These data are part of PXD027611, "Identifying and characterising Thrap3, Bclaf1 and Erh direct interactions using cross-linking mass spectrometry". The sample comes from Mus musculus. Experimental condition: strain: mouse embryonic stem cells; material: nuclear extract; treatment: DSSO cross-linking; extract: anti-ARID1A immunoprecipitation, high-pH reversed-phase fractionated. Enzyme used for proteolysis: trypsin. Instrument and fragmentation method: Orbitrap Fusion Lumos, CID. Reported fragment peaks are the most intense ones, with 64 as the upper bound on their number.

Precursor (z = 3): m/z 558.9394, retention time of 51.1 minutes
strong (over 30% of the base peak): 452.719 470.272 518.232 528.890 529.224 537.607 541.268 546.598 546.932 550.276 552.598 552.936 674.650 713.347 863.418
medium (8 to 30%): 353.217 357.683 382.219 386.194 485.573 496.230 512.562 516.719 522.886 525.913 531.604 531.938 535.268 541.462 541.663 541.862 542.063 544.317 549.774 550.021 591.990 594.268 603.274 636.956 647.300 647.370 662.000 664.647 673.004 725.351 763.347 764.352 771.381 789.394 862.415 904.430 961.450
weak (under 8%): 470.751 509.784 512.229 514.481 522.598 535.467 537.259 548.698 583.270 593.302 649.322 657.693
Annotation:
* 470.272 = y4
* 357.683 = y6++
* 771.381 = y7
* 386.194 = y7++
* 647.300 = y11++
* 725.351 = y12++
* 382.219 = b3
* 904.430 = b7
* 452.719 = b7++
* 961.450 = b8
* 603.274 = b10++
* 594.268 = b10-H2O++
* 537.607 = precursor-CH4SO+++
* 552.936 = precursor-H2O+++
Rank 1: PQRPFYDGPM(+15.99)PTPR
Match confidence: 0.75
Measured neutral mass: 1673.796 Da